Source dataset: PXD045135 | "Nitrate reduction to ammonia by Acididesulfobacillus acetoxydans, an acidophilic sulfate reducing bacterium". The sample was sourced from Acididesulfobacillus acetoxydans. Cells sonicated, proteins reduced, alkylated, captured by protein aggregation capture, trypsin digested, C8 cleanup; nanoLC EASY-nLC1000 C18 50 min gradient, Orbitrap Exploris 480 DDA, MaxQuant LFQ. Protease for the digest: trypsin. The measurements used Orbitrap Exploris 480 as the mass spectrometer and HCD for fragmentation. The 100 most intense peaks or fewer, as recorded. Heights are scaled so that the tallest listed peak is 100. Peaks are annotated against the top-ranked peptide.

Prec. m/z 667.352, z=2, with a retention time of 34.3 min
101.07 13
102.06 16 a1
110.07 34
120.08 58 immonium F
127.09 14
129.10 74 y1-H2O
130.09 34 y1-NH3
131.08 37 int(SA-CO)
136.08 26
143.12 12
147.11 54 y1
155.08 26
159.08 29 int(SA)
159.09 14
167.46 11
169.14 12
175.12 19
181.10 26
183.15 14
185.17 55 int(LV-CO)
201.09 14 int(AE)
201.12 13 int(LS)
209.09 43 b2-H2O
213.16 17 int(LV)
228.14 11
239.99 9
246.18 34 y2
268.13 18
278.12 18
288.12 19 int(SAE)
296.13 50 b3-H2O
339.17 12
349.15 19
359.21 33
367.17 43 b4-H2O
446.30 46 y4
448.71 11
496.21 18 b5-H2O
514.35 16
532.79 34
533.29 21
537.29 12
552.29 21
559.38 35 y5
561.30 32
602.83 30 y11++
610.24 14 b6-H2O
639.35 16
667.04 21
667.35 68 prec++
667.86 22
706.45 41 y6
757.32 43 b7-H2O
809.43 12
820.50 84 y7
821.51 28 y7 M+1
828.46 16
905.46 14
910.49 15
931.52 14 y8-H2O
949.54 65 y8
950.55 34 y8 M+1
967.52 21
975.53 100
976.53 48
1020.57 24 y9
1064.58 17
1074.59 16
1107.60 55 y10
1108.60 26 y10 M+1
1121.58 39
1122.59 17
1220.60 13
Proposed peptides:
- EPSAENFLSLVK [90%]
Modified residues: none
Matched intensity: 58%
Bonds covered: 10 of 11
Source protein: MarR family (DEACI_2066, A0A8S0X567)
Taxon: Acididesulfobacillus acetoxydans
Order not shown by the fragments: S9-L10